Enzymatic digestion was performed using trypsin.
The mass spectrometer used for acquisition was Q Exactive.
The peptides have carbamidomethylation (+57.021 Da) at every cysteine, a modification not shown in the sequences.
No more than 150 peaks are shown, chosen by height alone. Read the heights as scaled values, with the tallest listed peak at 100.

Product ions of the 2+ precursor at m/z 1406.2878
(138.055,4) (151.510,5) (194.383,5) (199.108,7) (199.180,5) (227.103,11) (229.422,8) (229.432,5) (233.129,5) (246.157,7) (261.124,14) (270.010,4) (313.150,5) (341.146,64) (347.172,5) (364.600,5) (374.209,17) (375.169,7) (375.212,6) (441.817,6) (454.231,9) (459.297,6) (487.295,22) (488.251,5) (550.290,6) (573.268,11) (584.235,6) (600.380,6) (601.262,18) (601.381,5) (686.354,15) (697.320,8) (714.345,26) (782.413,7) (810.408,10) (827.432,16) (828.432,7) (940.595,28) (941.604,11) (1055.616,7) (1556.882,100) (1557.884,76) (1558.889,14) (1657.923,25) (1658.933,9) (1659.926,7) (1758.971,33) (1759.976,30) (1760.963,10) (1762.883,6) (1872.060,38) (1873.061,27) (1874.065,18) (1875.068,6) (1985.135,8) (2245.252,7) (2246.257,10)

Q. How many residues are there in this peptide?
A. The peptide is 25 residues long.

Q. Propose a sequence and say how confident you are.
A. IIPENPYILTTPGFLSDIQVIIQAR
Probability: 99%

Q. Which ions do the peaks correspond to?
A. 246.157 (y2), 374.209 (y3), 487.295 (y4), 600.380 (y5), 940.595 (y8), 1055.616 (y9), 1556.882 (y14), 1657.923 (y15), 1758.971 (y16), 1872.060 (y17), 1985.135 (y18), 2245.252 (y20), 827.432 (b7), 550.290 (b5-NH3), 810.408 (b7-NH3), 199.180 (a2), 199.108 (int. TP), 227.103 (int. PE), 233.129 (int. PY-CO), 261.124 (int. PY), 341.146 (int. PEN), 454.231 (int. IPEN), 488.251 (int. NPYI), 601.262 (int. PENPY), 714.345 (int. PENPYI), 375.212 (y3 M+1), 601.381 (y5 M+1), 828.432 (b7 M+1), 941.604 (y8 M+1), 1557.884 (y14 M+1), 1558.889 (y14 M+2), 1658.933 (y15 M+1), 1659.926 (y15 M+2), 1759.976 (y16 M+1), 1873.061 (y17 M+1), 1874.065 (y17 M+2), 1875.068 (y17 M+3), 2246.257 (y20 M+1)

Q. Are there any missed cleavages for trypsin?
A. It has none.

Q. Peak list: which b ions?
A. b7.

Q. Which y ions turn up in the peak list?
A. y2, y3, y4, y5, y8, y9, y14, y15, y16, y17, y18 and y20.

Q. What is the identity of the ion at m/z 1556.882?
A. Peak m/z 1556.882 -> y14: the last 14 residues (PGFLSDIQVIIQAR), charge 1+.